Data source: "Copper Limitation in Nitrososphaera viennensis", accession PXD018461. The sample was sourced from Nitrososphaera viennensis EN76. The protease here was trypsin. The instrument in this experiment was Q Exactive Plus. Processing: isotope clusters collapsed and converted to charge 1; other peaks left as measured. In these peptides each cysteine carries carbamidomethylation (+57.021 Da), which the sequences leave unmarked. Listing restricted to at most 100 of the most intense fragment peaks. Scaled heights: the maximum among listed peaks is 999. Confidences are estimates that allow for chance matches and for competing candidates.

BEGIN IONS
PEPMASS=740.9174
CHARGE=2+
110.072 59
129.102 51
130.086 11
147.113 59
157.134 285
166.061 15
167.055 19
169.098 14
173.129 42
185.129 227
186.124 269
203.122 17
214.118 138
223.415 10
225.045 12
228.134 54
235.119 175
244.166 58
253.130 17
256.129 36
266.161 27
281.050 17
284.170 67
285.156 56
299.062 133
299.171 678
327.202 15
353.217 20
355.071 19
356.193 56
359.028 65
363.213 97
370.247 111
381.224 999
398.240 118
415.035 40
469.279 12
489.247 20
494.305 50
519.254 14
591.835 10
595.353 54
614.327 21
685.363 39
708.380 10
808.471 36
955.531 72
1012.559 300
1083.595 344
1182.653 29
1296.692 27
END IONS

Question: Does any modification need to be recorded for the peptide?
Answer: No, none to report.

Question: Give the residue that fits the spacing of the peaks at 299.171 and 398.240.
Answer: Delta = 99.069; match: valine (V) (residue mass 99.068).

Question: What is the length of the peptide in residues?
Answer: It has 14 residues.

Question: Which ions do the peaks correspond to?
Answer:
147.113: y(1) +K
284.170: y(2) +H
381.224: y(3) +P
494.305: y(4) +I
595.353: y(5) +T
808.471: y(7) +NV
955.531: y(8) +F
1012.559: y(9) +G
1083.595: y(10) +A
1182.653: y(11) +V
591.835: y(11) 2+
1296.692: y(12) +N
185.129: b(2) +AI
299.171: b(3) +N
398.240: b(4) +V
469.279: b(5) +A
129.102: y(1)-H2O
130.086: y(1)-NH3
266.161: y(2)-H2O
363.213: y(3)-H2O
157.134: a(2)
370.247: a(4)
186.124: internal NV-CO
214.118: internal NV
228.134: internal IN
235.119: internal PH
285.156: internal NVA
327.202: internal INV
110.072: imm. H

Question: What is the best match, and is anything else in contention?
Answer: AINVAGFNVTIPHK
Est. probability: 99%

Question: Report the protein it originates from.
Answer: Shikimate dehydrogenase (NADP(+)) (aroE, A0A060HDI1), residues 59 to 72.

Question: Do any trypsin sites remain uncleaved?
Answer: None present.